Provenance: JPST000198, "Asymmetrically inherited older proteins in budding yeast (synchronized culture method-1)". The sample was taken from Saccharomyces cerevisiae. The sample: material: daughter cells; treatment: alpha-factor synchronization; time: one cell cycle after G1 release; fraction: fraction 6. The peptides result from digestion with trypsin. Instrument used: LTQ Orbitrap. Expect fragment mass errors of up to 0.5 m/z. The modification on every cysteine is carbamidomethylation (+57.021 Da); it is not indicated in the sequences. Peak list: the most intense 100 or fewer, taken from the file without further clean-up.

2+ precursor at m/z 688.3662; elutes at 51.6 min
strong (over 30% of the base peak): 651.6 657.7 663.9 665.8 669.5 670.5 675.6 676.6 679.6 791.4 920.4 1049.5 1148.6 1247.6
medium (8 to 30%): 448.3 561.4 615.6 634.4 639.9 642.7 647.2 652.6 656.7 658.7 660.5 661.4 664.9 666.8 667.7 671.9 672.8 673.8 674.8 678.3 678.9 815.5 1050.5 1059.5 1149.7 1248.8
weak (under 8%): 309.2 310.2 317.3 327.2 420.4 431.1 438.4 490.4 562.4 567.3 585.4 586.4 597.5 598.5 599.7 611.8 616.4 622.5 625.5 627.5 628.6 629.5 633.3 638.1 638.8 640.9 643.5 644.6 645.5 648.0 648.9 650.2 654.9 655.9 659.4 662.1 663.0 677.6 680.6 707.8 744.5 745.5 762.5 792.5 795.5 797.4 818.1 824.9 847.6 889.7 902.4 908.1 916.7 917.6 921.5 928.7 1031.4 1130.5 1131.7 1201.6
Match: KVVEETELMAAR [99%]
PTMs: none | Chemical formula: C58H102N16O20S | Calculated mass: 1374.7177 Da | Intensity explained: 29% | From protein: Small ribosomal subunit protein mS23 (RSM25, P40496) | Protein positions: 223-234 | Neutral mass: 1374.718 Da
Peak assignments:
mz,ion
309.2,b3-H2O
317.3,y3
327.2,b3
448.3,y4
561.4,y5
562.4,y5 isotope
567.3,b5-H2O
585.4,b5
586.4,b5 isotope
679.6,parent-H2O^2+
791.4,y7
792.5,y7 isotope
797.4,b7-H2O
815.5,b7
902.4,y8-H2O
920.4,y8
921.5,y8 isotope
1049.5,y9
1050.5,y9 isotope
1059.5,b9
1148.6,y10
1149.7,y10 isotope
1201.6,b11
1247.6,y11